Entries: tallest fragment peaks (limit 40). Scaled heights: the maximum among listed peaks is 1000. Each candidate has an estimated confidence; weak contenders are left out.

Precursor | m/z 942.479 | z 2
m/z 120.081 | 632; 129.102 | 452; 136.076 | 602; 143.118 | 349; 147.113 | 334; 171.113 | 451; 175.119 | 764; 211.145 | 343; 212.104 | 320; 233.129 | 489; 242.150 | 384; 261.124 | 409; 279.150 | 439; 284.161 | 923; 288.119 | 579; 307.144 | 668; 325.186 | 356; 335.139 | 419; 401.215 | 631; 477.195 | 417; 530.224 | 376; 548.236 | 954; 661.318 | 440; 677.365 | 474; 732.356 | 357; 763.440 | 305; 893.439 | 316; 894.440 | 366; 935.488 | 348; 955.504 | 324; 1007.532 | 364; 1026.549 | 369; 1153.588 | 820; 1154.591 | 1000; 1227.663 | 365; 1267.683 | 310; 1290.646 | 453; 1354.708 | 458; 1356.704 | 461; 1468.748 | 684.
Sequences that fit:
#1 [Delta:H(2)C(2)]-AYSEALAAFGNGALFVEK	40%
Precursor neutral mass: 1882.943 Da
Interpreted peaks: [(120.081, "imm F"), (129.102, "y1-H2O"), (136.076, "imm Y"), (147.113, "y1"), (233.129, "a2"), (242.150, "GAL internal"), (261.124, "b2"), (288.119, "SEA internal"), (477.195, "b4"), (530.224, "b5-H2O"), (548.236, "b5"), (661.318, "b6"), (732.356, "b7"), (763.440, "y7")]

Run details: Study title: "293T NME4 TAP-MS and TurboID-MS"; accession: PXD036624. The sample originates from Homo sapiens. Recorded for this sample: strain: HEK293T; material: cells; treatment: bait: NME4. Proteins were proteolysed with trypsin. Instrument: Q Exactive HF (fragmentation by HCD).